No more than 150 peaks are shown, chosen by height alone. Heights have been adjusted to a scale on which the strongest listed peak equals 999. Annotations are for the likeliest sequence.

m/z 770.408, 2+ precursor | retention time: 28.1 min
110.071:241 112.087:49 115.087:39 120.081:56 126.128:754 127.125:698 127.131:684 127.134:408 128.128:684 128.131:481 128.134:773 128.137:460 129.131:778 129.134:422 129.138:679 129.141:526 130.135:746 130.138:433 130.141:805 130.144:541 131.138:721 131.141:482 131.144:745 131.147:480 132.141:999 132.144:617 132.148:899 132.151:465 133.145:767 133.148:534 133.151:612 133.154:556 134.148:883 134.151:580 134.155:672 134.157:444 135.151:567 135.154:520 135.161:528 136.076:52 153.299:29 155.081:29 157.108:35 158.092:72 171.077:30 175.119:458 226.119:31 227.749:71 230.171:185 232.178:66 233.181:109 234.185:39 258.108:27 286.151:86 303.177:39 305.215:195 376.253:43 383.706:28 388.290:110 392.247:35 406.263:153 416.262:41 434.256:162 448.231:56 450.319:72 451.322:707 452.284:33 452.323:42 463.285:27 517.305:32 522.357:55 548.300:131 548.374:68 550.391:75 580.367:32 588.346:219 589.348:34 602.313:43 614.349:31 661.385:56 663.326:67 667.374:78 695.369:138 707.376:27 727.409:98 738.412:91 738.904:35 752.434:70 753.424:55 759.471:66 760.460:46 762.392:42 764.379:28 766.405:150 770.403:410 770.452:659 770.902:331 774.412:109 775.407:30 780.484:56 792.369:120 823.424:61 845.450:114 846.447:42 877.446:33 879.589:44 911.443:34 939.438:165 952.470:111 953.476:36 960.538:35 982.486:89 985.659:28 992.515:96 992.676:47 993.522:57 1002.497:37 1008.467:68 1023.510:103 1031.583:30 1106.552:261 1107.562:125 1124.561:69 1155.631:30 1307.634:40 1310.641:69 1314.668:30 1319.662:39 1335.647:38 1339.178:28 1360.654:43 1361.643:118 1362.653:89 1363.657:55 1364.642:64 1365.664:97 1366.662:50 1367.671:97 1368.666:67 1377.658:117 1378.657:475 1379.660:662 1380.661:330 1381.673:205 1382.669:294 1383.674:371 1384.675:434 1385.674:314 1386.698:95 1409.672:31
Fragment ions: 112.09 [imm. R-NH3]; 120.08 [imm. F]; 126.13 [reporter]; 127.13 [reporter]; 127.13 [reporter]; 127.13 [reporter]; 128.13 [reporter]; 128.13 [reporter]; 128.13 [reporter]; 128.14 [reporter]; 129.13 [reporter]; 129.13 [reporter]; 129.14 [reporter]; 129.14 [reporter]; 130.14 [reporter]; 130.14 [reporter]; 130.14 [reporter]; 130.14 [reporter]; 131.14 [reporter]; 131.14 [reporter]; 131.14 [reporter]; 131.15 [reporter]; 132.14 [reporter]; 132.14 [reporter]; 132.15 [reporter]; 132.15 [reporter]; 133.15 [reporter]; 133.15 [reporter]; 133.15 [reporter]; 133.15 [reporter]; 134.15 [reporter]; 134.15 [reporter]; 134.16 [reporter]; 134.16 [reporter]; 135.15 [reporter]; 135.15 [reporter]; 135.16 [reporter]; 157.11 [y_1-H2O]; 158.09 [y_1-NH3]; 175.12 [y_1]; 258.11 [internal-AGE]; 286.15 [y_2-NH3]; 303.18 [y_2]; 305.22 [intact tag]; 406.26 [a_1]; 416.26 [y_3]; 434.26 [b_1]; 517.31 [y_4]; 548.30 [b_2]; 588.35 [y_5]; 589.35 [y_5 13C]; 667.37 [a_3]; 695.37 [b_3]; 738.41 [a_4]; 766.41 [b_4]; 770.40 [precursor²⁺]; 770.90 [precursor²⁺ 13C]; 774.41 [y_7]; 823.42 [b_5]; 845.45 [y_8]; 846.45 [y_8 13C]; 952.47 [b_6]; 953.48 [b_6 13C]; 992.52 [y_9]; 993.52 [y_9 13C]; 1023.51 [b_7]; 1106.55 [y_10]; 1107.56 [y_10 13C]; 1124.56 [b_8]
ID: [TMTpro]-ENFAGEATLQR - firm
Modified residues: a TMTpro tag on the N-terminus
Matched intensity: 75%
From protein: Apolipoprotein B-100 (APOB, P04114)
Residues the ladder does not order: none

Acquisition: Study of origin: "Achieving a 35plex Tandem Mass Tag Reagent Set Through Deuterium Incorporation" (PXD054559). Material from Homo sapiens was analysed. Recorded for this sample: material: cells. Enzymatic digestion was performed using trypsin. The method of fragmentation was HCD.